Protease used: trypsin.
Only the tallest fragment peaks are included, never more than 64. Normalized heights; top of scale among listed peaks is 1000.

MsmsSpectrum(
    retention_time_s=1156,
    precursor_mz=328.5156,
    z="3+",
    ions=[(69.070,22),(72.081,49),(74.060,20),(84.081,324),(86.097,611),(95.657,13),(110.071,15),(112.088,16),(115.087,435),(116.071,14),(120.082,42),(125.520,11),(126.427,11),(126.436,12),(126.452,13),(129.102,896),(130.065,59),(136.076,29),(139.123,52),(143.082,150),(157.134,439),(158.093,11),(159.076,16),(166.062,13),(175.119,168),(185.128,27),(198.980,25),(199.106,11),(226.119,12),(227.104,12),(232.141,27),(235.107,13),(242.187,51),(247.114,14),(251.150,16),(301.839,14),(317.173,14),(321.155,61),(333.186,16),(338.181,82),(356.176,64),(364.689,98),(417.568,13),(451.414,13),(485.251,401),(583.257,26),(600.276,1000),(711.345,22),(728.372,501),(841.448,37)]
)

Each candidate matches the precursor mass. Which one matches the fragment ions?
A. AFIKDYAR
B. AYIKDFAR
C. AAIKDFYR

Answer: C
The b and y ion matches total 1 for A, 2 for B and 8 for C.

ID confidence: very high
Annotated peaks: 84.08 imm(K-NH3) | 86.10 imm(L/I) | 112.09 imm(R-NH3) | 115.09 a2+ | 120.08 imm(F) | 136.08 imm(Y) | 143.08 b2+ | 157.13 internal-AI-CO | 158.09 y1-NH3+ | 175.12 y1+ | 185.13 internal-AI | 242.19 internal-IK | 321.16 y2-NH3+ | 338.18 y2+ | 356.18 y5-NH3++ | 364.69 y5++ | 485.25 y3+ | 583.26 y4-NH3+ | 600.28 y4+ | 711.35 y5-NH3+ | 728.37 y5+ | 841.45 y6+